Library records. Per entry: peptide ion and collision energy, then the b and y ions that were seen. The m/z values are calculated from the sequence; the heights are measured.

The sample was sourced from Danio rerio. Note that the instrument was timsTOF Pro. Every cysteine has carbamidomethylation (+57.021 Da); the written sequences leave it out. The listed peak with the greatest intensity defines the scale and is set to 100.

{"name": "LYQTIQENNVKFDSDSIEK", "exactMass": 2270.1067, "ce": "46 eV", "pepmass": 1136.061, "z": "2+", "m_z": [276.155, 277.155, 389.239, 405.213, 476.271, 506.261, 591.298, 619.345, 678.330, 747.404, 793.357, 876.446, 940.426, 990.489, 1068.521, 1104.532, 1203.600, 1281.632], "int": [49, 43, 22, 78, 100, 30, 19, 37, 67, 27, 38, 38, 11, 49, 11, 11, 12, 32], "annotation": ["y2", "b2", "y3", "b3", "y4", "b4", "y5", "b5", "y6", "b6", "y7", "b7", "y8", "b8", "y9", "b9", "b10", "y11"]}

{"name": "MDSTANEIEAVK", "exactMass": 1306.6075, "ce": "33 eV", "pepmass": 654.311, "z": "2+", "m_z": [246.181, 247.075, 317.218, 334.107, 435.154, 446.261, 506.192, 559.345, 620.234, 688.388, 749.277, 802.430, 862.361, 873.468, 974.515, 1061.547, 1176.574], "int": [45, 57, 28, 54, 21, 91, 32, 100, 32, 32, 25, 56, 32, 42, 24, 38, 9], "annotation": ["y2", "b2", "y3", "b3", "b4", "y4", "b5", "y5", "b6", "y6", "b7", "y7", "b8", "y8", "y9", "y10", "y11"]}

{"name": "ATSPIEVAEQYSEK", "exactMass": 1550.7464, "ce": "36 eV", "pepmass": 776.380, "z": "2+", "m_z": [357.177, 363.187, 470.261, 526.251, 599.304, 654.309, 698.372, 769.409, 783.352, 854.389, 898.452, 953.457, 1082.500, 1292.637, 1379.669], "int": [16, 16, 7, 78, 63, 15, 7, 17, 19, 100, 37, 36, 30, 7, 17], "annotation": ["b4", "y3", "b5", "y4", "b6", "y5", "b7", "b8", "y6", "y7", "b9", "y8", "y9", "y11", "y12"]}

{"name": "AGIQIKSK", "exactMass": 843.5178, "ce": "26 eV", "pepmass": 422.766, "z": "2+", "m_z": [234.145, 242.150, 362.240, 370.208, 475.324, 483.293, 603.382, 698.420, 716.466, 773.488], "int": [65, 70, 80, 75, 100, 18, 77, 25, 57, 53], "annotation": ["y2", "b3", "y3", "b4", "y4", "b5", "y5", "b7", "y6", "y7"]}

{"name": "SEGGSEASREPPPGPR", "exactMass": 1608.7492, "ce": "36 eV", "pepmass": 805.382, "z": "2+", "m_z": [175.119, 426.246, 523.299, 618.237, 620.352, 749.394, 861.370, 990.412], "int": [9, 46, 45, 19, 100, 10, 8, 19], "annotation": ["y1", "y4", "y5", "b7", "y6", "y7", "b9", "b10"]}

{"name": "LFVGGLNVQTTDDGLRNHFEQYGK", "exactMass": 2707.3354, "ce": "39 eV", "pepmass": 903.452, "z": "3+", "m_z": [261.160, 360.228, 474.271, 587.355, 732.355, 771.367, 890.916, 908.426, 954.945, 1004.480, 1061.501, 1118.043, 1146.554, 1175.065, 1224.599, 1348.676], "int": [100, 35, 37, 55, 74, 35, 37, 16, 47, 60, 42, 68, 71, 37, 39, 16], "annotation": ["b2", "b3", "b5", "b6", "y12++", "y6", "y15++", "y7", "y16++", "y17++", "y18++", "y19++", "y20++", "y21++", "y22++", "y11"]}

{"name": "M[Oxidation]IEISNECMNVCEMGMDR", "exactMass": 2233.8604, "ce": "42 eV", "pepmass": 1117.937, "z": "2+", "m_z": [261.127, 290.146, 390.169, 421.186, 478.208, 503.253, 590.285, 609.248, 704.328, 738.291, 833.371, 898.322, 993.402, 997.390, 1111.433, 1124.442, 1238.485, 1242.473, 1337.553, 1402.504, 1531.547], "int": [10, 48, 60, 55, 59, 100, 38, 54, 13, 13, 27, 72, 62, 37, 10, 24, 12, 12, 51, 10, 10], "annotation": ["b2", "y2", "b3", "y3", "y4", "b4", "b5", "y5", "b6", "y6", "b7", "y7", "b8", "y8", "y9", "b9", "b10", "y10", "b11", "y11", "y12"]}

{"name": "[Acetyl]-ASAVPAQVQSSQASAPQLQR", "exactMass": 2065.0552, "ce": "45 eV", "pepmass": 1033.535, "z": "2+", "m_z": [272.124, 303.178, 371.193, 416.262, 468.245, 539.282, 544.320, 641.373, 667.341, 712.410, 766.409, 799.442, 870.479, 894.468, 981.500, 998.538, 1085.570, 1172.602, 1267.628, 1300.660, 1399.729, 1598.824], "int": [32, 17, 47, 10, 18, 7, 17, 100, 11, 33, 22, 25, 11, 4, 14, 8, 21, 4, 20, 5, 5, 10], "annotation": ["b3", "y2", "b4", "y3", "b5", "b6", "y4", "y5", "b7", "y6", "b8", "y7", "y8", "b9", "b10", "y9", "y10", "y11", "b13", "y12", "y13", "y15"]}

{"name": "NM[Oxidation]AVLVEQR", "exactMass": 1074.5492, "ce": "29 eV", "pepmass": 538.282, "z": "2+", "m_z": [262.086, 303.178, 333.123, 432.191, 432.220, 531.289, 644.373, 743.441, 814.478], "int": [40, 32, 93, 8, 32, 31, 100, 31, 59], "annotation": ["b2", "y2", "b3", "b4", "y3", "y4", "y5", "y6", "y7"]}

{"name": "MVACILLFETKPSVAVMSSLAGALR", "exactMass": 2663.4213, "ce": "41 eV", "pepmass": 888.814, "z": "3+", "m_z": [231.116, 302.153, 344.211, 359.240, 416.262, 453.247, 462.184, 487.299, 502.781, 538.300, 575.268, 600.383, 679.877, 687.415, 688.352, 702.375, 743.924, 774.447, 794.448, 795.425, 801.436, 830.944, 858.969, 880.478, 905.487, 932.503, 948.505, 989.046, 989.514, 1004.556, 1045.588, 1075.593, 1102.130, 1174.661, 1178.595, 1182.145, 1217.663, 1261.693, 1267.198, 1358.746, 1486.841], "int": [41, 38, 26, 20, 28, 18, 34, 28, 28, 13, 24, 100, 36, 30, 24, 8, 51, 28, 28, 21, 20, 26, 21, 44, 46, 38, 20, 34, 14, 21, 21, 25, 12, 14, 6, 12, 28, 20, 26, 8, 16], "annotation": ["b2", "b3", "y7++", "y3", "y4", "y9++", "b4", "y5", "y10++", "y11++", "b5", "y6", "y14++", "y7", "b6", "b12++", "y15++", "y8", "y16++", "b14++", "b7", "b15++", "y17++", "b16++", "y9", "y18++", "b8", "y19++", "b18++", "y10", "y20++", "y11", "y21++", "y12", "b10", "y22++", "y23++", "y13", "y24++", "y14", "y15"]}

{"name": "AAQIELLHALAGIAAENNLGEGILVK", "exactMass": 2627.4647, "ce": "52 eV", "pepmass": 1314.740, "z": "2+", "m_z": [359.265, 658.413, 715.435, 876.494, 1497.827], "int": [50, 16, 66, 48, 100], "annotation": ["y3", "y6", "y7", "b8", "y15"]}

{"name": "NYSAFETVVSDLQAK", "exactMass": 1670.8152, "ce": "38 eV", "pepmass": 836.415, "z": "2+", "m_z": [218.150, 278.114, 346.208, 365.146, 436.183, 459.293, 574.320, 583.251, 661.352, 712.294, 760.420, 813.341, 859.488, 912.410, 960.536, 1011.478, 1089.579, 1213.537, 1236.647, 1307.684, 1394.716], "int": [11, 21, 13, 32, 23, 44, 23, 28, 68, 31, 100, 23, 26, 4, 66, 6, 60, 6, 23, 7, 6], "annotation": ["y2", "b2", "y3", "b3", "b4", "y4", "y5", "b5", "y6", "b6", "y7", "b7", "y8", "b8", "y9", "b9", "y10", "b11", "y11", "y12", "y13"]}

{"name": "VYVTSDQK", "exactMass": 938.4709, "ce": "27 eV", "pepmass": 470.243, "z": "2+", "m_z": [263.139, 275.171, 390.198, 477.230, 578.278, 677.346, 840.410], "int": [41, 24, 23, 30, 100, 33, 6], "annotation": ["b2", "y2", "y3", "y4", "y5", "y6", "y7"]}